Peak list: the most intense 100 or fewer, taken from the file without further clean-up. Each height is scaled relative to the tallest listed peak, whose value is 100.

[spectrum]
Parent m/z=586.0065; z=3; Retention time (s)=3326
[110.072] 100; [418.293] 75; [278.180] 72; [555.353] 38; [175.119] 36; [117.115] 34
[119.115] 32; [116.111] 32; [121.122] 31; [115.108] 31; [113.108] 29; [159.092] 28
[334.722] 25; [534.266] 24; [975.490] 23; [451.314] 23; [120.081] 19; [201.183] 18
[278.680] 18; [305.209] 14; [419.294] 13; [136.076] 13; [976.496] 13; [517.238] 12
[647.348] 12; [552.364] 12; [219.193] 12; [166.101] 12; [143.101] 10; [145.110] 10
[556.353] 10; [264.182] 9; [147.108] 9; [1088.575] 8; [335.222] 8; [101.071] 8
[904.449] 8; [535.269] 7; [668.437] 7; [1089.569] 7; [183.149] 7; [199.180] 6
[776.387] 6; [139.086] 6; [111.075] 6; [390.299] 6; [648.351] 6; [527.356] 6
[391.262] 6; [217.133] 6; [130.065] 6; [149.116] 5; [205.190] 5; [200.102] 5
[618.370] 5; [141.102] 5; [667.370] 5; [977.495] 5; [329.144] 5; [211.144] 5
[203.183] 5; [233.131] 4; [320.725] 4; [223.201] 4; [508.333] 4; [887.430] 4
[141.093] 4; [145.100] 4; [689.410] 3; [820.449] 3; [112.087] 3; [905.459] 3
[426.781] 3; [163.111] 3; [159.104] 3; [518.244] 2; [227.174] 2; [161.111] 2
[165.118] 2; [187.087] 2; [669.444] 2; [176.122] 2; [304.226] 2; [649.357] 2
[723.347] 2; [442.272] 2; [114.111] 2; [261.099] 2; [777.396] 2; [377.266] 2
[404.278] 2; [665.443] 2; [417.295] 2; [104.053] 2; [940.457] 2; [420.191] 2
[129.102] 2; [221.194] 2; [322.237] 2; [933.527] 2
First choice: [+304.2054]-LHLIAQELPFDR - high
PTMs: an iTRAQ 8-plex tag on the N-terminus; Chemical formula: C74[13C]7H130N21[15N]O21; Precursor mass error: -0.5 ppm; Share of listed intensity explained: 74%; Bonds covered: 9 of 11; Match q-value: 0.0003; Observed mass: 1754.998 Da; Order not shown by the fragments: P9-D11
Assigned peaks:
Imm-H 110.072
b1 418.293
b2++ 278.180
b2 555.353
y1 175.119
tag reporter 117.115
tag reporter 119.115
tag reporter 116.111
tag reporter 121.122
tag reporter 115.108
tag reporter 113.108
b3++ 334.722
y4 534.266
y8 975.490
b2++ isotope 278.680
intact tag 305.209
b1 isotope 419.294
y8 isotope 976.496
y4-NH3 517.238
y5 647.348
b2 isotope 556.353
y9 1088.575
b3++ isotope 335.222
Imm-Q 101.071
y7 904.449
y4 isotope 535.269
b3 668.437
y9 isotope 1089.569
internal LP-CO 183.149
internal LI-CO 199.180
y6 776.387
Imm-H isotope 111.075
a1 390.299
y5 isotope 648.351
a2 527.356
b4++ 391.262
internal AQ 200.102
y8 2nd isotope 977.495
internal AQE 329.144
internal LP 211.144
y7-NH3 887.430
Imm-R-NH3 112.087
y7 isotope 905.459
b5++ 426.781
y4-NH3 isotope 518.244
internal LI 227.174
b3 isotope 669.444
y1 isotope 176.122
y5 2nd isotope 649.357
tag reporter 114.111
y6 isotope 777.396
y3-NH3 420.191

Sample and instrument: Cleavage enzyme: trypsin. Analysis was carried out on Q Exactive.